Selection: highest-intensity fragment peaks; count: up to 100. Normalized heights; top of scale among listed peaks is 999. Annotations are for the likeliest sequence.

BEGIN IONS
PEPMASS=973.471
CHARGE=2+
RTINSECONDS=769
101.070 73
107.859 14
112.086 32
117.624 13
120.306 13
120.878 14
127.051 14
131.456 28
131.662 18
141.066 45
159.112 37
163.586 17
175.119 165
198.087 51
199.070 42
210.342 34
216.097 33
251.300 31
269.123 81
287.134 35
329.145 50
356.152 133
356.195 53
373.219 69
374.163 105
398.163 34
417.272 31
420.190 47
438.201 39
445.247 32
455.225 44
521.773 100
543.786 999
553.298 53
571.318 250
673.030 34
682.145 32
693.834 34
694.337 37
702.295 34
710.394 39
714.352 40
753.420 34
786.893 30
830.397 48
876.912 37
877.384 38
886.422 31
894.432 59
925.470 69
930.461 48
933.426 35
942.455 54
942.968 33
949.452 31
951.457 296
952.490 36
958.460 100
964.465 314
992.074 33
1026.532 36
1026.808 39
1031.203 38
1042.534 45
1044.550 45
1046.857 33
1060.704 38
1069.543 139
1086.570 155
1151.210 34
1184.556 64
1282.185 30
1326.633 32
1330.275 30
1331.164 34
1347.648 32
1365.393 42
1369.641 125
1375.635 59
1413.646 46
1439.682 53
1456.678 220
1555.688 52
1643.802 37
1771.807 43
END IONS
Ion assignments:
101.070 imm Q
112.086 imm R-NH3
141.066 b2-H2O
175.119 y1
198.087 int(QS-H2O)
216.097 int(QS)
269.123 b3-H2O
287.134 b3
356.152 b4-H2O
356.195 y3-NH3
373.219 y3
374.163 b4
455.225 b5-H2O
543.786 y10++
571.318 y5
693.834 y13++
694.337 y13++ M+1
710.394 y6-NH3
786.893 y15++
830.397 y16++
886.422 b18++
894.432 y17++
925.470 y8-NH3
964.465 p-H2O++
1069.543 y10-NH3
1086.570 y10
1184.556 y11-NH3
1369.641 y13-NH3
1375.635 b14
1456.678 y14-NH3
1555.688 b16-H2O
1771.807 b18
Putative peptide: GTQSVSGQDGSSQRPTPTR (probable)
PTMs: none
Chemical formula: C76H128N28O32
Monoisotopic mass: 1944.9249 Da
Matched intensity: 62%
Measured neutral mass: 1944.927 Da

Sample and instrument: Conditions of this sample: run type: standard. Ion dissociation was performed by HCD. No biological sample was used; the peptides were synthesised.